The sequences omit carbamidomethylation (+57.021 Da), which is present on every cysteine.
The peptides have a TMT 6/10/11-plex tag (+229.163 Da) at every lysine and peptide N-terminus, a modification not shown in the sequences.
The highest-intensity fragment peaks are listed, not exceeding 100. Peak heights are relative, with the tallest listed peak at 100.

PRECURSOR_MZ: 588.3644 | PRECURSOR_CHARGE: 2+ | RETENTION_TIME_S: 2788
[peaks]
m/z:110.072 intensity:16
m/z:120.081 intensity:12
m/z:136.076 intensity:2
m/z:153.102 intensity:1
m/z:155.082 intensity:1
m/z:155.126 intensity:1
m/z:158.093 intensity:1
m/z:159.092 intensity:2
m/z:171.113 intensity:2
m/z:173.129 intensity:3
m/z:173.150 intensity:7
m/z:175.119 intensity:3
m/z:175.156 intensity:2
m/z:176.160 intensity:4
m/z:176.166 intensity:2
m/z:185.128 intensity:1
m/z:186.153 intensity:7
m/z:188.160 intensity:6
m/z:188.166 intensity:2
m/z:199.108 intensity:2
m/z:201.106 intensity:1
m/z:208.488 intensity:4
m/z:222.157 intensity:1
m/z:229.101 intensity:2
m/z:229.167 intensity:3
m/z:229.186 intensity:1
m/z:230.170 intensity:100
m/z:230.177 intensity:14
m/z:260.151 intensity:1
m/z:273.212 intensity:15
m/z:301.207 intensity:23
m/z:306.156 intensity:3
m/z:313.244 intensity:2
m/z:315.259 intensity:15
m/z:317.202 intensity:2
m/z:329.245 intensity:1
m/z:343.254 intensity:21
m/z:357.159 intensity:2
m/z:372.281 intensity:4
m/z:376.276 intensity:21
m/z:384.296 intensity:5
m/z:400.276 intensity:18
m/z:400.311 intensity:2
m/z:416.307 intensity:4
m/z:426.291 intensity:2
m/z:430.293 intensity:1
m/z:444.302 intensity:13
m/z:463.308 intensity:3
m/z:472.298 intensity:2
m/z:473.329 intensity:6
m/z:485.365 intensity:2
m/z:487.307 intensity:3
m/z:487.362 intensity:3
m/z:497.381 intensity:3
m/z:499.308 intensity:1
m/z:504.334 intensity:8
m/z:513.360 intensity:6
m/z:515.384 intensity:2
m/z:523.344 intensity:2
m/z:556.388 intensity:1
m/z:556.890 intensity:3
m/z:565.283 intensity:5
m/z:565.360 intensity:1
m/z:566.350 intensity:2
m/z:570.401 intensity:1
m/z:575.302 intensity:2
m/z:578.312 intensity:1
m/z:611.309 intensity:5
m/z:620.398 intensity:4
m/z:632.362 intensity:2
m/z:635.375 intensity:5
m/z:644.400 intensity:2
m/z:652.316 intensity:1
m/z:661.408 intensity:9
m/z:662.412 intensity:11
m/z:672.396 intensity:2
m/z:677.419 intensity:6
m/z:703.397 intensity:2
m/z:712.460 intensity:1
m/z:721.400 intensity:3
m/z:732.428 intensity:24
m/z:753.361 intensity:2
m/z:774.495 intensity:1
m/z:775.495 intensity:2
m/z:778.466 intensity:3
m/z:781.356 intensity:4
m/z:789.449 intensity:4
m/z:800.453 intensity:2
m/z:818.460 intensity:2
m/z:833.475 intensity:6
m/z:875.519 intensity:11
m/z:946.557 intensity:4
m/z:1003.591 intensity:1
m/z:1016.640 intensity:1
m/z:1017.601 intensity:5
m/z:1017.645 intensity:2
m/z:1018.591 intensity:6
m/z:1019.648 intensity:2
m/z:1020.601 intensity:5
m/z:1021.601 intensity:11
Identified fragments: 376.276 -> y1+ +K | 523.344 -> y2+ +F | 620.398 -> y3+ +P | 677.419 -> y4+ +G | 778.466 -> y5+ +T | 875.519 -> y6+ +P | 301.207 -> b1+ +A | 499.308 -> b3+ +PT | 800.453 -> b6+ +GPF | 635.375 -> b5-H2O+ | 273.212 -> a1+ | 120.081 -> imm(F) | 230.170 -> intact tag
ID: APTGPFK (confidence 0.99)
PTMs: only the fixed ones | Share of listed intensity explained: 36% | Cleavages seen: 6 of 6 | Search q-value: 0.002 | Protein: Tropomodulin-1 (TMOD1, P28289) | Species: Homo sapiens

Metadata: The sample under study is from Homo sapiens. The sample: run type: fraction series; material: cells; fraction: 7. Protease: trypsin. Precursors were fragmented using HCD; instrument: Q Exactive HF.